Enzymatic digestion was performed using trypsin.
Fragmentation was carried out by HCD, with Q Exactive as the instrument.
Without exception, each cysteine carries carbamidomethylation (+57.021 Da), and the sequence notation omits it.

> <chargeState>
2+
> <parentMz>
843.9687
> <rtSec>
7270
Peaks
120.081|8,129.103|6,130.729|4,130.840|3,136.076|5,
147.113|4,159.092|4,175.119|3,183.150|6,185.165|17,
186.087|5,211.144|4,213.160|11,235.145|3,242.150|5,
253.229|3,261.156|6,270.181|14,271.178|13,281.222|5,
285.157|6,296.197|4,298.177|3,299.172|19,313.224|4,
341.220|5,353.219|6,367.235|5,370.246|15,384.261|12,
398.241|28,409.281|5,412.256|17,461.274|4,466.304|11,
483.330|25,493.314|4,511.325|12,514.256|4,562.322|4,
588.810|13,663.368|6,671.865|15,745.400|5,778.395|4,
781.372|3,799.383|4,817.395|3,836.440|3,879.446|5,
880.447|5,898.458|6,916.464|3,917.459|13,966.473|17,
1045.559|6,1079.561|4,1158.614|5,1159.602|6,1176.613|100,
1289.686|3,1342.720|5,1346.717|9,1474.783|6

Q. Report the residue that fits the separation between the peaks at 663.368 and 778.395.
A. The gap equals 115.027 and corresponds to aspartate (D), which has a residue mass of 115.027.

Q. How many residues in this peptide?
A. Number of residues: 17.

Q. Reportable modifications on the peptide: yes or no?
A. No, nothing to report.

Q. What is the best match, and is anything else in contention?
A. VLGAGLPISTDTTTVNK - high, 99%

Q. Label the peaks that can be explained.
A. 147.113 is y1; 261.156 is y2; 461.274 is y4; 562.322 is y5; 663.368 is y6; 778.395 is y7; 879.446 is y8; 966.473 is y9; 1079.561 is y10; 1176.613 is y11; 588.810 is y11++; 1289.686 is y12; 1346.717 is y13; 1474.783 is y15; 213.160 is b2; 270.181 is b3; 341.220 is b4; 398.241 is b5; 511.325 is b6; 129.103 is y1-H2O; 493.314 is b6-H2O; 185.165 is a2; 313.224 is a4; 370.246 is a5; 483.330 is a6; 183.150 is int. LP-CO; 186.087 is int. GAG; 211.144 is int. LP; 242.150 is int. LGA; 298.177 is int. PIS; 299.172 is int. LGAG; 880.447 is y8 M+1

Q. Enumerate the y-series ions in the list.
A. y1, y2, y4, y5, y6, y7, y8, y9, y10, y11, y12, y13 and y15.

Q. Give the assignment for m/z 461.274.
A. The peak at m/z 461.274 is the ion y4, which here means the last 4 residues (TVNK), charge 1+.

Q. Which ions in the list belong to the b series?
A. b2, b3, b4, b5 and b6.

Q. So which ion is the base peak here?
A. Peak m/z 1176.613 -> y11: the last 11 residues (PISTDTTTVNK), charge 1+.